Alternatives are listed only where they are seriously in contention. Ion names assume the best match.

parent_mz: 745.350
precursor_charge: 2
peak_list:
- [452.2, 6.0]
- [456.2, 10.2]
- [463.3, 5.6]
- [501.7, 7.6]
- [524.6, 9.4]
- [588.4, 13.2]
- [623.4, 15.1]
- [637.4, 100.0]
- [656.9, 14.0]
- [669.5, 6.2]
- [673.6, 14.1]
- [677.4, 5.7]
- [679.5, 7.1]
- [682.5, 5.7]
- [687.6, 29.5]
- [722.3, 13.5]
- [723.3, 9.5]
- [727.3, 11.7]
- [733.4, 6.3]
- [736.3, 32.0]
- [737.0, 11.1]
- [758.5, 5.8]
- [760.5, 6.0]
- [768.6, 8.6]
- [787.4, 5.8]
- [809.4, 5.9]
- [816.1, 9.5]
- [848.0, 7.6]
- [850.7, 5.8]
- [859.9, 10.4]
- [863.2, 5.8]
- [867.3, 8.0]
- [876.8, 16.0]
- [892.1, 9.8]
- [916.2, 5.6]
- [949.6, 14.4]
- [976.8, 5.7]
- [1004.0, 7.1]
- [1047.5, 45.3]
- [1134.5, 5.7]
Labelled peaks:
- 456.2: y4
- 524.6: y9^2
- 588.4: y11-98^2
- 623.4: y5
- 637.4: y11^2
- 722.3: y6
- 736.3: prec-18^2
- 768.6: b7
- 867.3: b8
- 949.6: y9-98
- 1047.5: y9
Sequence: DTPEPLDVS(+79.97)PLAR
Match confidence: near certain, 99%
PTMs: phosphorylation on S9 | Chemical formula: C61H101N16O25P | Bond coverage: 5 of 12 | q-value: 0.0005 | Precursor neutral mass: 1488.685 Da | Residues whose order the peaks leave open: D1-T2, P3-E4, P5-D7, P10-R13

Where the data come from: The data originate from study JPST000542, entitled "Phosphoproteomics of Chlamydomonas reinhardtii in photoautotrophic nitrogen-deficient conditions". Sample conditions: organism: Chlamydomonas reinhardtii; material: cells; genotype: tar1-1 mutant; medium: photoautotrophic, nitrogen-deficient, air with 5% CO2. Enzyme used for proteolysis: trypsin. The measurements were made on LTQ Orbitrap. Low-resolution MS/MS; allow 0.5 m/z on fragment masses.